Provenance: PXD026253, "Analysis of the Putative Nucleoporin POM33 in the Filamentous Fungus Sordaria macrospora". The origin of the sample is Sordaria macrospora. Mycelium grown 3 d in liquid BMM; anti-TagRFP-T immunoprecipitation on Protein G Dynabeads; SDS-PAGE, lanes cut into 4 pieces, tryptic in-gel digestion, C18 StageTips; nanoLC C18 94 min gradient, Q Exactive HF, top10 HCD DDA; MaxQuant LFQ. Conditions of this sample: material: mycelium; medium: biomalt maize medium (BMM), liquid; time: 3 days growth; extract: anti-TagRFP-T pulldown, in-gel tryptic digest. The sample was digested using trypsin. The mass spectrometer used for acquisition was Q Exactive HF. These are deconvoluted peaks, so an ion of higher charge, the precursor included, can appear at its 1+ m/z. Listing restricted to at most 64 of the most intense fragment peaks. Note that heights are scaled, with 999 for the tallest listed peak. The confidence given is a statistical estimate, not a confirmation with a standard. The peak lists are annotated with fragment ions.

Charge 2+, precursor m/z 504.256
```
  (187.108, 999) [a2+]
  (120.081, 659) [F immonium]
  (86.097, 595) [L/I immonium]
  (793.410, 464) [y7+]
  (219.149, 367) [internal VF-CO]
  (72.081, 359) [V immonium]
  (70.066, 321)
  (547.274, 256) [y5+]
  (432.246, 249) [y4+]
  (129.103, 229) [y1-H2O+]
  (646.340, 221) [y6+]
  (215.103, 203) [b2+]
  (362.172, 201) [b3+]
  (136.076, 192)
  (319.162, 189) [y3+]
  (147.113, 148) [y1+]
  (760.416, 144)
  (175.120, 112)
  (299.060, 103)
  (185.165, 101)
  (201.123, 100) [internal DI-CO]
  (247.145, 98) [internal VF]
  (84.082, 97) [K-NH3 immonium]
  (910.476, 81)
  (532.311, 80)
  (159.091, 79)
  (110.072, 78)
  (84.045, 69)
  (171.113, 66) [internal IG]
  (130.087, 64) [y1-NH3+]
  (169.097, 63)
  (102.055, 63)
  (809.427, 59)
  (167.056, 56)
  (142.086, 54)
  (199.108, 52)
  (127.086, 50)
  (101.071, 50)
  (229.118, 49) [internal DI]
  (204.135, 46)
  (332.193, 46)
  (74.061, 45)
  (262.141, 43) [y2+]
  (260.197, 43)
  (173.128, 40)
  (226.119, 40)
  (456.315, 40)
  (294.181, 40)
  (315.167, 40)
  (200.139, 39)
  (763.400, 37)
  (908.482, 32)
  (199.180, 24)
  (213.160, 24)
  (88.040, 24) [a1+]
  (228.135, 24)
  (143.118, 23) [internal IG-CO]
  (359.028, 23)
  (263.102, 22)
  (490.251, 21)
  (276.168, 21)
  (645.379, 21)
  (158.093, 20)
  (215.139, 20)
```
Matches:
1. DVFVDIGDK, confident, 99%
Elemental formula: C45H70N10O16; Calculated monoisotopic mass: 1006.4971 Da; Explained intensity: 69%; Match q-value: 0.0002; Protein match: IMP-specific 5'-nucleotidase 1 (SMACR_05391, A0A8S8ZNF0); Stretches of unproven order: D1-V2